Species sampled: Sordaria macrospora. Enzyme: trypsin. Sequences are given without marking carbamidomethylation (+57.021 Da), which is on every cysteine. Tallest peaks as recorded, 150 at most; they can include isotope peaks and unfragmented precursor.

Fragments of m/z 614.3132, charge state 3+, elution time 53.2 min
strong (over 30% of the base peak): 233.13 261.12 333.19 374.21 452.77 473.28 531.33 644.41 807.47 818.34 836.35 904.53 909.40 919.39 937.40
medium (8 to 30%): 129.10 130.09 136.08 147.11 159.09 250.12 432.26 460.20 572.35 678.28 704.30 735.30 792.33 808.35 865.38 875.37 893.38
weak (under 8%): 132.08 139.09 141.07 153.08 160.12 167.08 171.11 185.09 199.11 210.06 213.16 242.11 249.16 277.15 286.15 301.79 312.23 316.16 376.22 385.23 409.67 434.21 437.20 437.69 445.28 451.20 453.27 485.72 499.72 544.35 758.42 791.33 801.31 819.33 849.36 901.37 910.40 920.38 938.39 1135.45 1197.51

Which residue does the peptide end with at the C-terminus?
Lysine, K.

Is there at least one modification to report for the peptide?
Nope.

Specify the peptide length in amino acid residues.
Length: 15 residues.

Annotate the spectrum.
147.11 = y1 | 333.19 = y2 | 432.26 = y3 | 531.33 = y4 | 644.41 = y5 | 807.47 = y6 | 904.53 = y7 | 452.77 = y7^2 | 434.21 = b3 | 678.28 = b5 | 735.30 = b6 | 836.35 = b7 | 937.40 = b8 | 1197.51 = b10 | 130.09 = y1-NH3 | 316.16 = y2-NH3 | 818.34 = b7-H2O | 819.33 = b7-NH3 | 409.67 = b7-H2O^2 | 919.39 = b8-H2O | 920.38 = b8-NH3 | 460.20 = b8-H2O^2 | 250.12 = a2 | 808.35 = a7 | 909.40 = a8 | 171.11 = int TP-CO | 199.11 = int TP | 213.16 = int IV | 233.13 = int PY-CO | 249.16 = int YI-CO | 261.12 = int PY | 277.15 = int YI | 286.15 = int VW | 312.23 = int IVV | 374.21 = int PYI | 376.22 = int YIV | 473.28 = int PYIV | 572.35 = int PYIVV | 758.42 = int PYIVVW | 136.08 = immonium Y | 159.09 = immonium W | 453.27 = y7^2+i

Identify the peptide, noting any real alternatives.
NYREDGTTPYIVVWK
Certainty: 0.99

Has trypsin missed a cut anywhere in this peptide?
1 skipped, after R3.

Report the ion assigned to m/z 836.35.
m/z 836.35 is labelled b7, which refers to the first 7 residues (NYREDGT), charge 1+.